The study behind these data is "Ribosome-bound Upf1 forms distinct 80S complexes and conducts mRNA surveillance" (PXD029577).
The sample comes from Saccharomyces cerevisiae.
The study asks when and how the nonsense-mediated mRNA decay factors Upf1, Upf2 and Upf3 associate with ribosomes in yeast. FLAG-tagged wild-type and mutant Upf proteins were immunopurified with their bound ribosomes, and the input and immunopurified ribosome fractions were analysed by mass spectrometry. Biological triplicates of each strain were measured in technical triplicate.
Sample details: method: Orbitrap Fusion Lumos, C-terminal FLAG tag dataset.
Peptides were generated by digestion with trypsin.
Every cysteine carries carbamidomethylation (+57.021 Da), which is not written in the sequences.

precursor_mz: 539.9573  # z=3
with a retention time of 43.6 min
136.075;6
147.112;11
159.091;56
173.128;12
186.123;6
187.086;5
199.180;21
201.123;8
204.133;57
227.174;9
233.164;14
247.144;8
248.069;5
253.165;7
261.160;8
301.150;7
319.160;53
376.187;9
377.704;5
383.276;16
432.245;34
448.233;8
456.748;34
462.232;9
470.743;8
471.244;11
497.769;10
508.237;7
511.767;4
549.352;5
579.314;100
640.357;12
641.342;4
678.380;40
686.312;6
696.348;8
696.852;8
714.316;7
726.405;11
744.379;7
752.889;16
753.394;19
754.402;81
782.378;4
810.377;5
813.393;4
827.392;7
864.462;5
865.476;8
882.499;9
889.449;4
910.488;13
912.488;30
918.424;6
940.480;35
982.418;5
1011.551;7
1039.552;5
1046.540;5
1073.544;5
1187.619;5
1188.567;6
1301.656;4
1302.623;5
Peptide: ILRPCNWVFLDGK
Certainty: very high, 99%
Mods: only the fixed ones
Molecular formula: C75H116N20O18S
Theoretical neutral mass: 1616.8497 Da
Precursor error: +0.2 ppm
Intensity explained: 76%
Bond coverage: 11 of 12
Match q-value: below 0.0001
Protein: C-22 sterol desaturase ERG5 (ERG5, P54781)
Protein's organism: Saccharomyces cerevisiae
Assigned peaks: y1 at 147.112; y2 at 204.133; y3 at 319.160; y4 at 432.245; y5 at 579.314; y6 at 678.380; y7 at 864.462; y11 2+ at 696.348; y12 2+ at 752.889; b2 at 227.174; b3 at 383.276; b5 at 640.357; b6 at 754.402; b6 2+ at 377.704; b7 at 940.480; b7 2+ at 470.743; b8 at 1039.552; y2-H2O at 186.123; y3-H2O at 301.150; y12-NH3 2+ at 744.379; b7-NH3 2+ at 462.232; b8-NH3 2+ at 511.767; b10-H2O 2+ at 641.342; a2 at 199.180; a6 at 726.405; a7 at 912.488; a8 at 1011.551; int FL-CO at 233.164; int VF at 247.144; int FL at 261.160; int FLD at 376.187; Imm-W at 159.091; y11 2+ M+1 at 696.852; y12 2+ M+1 at 753.394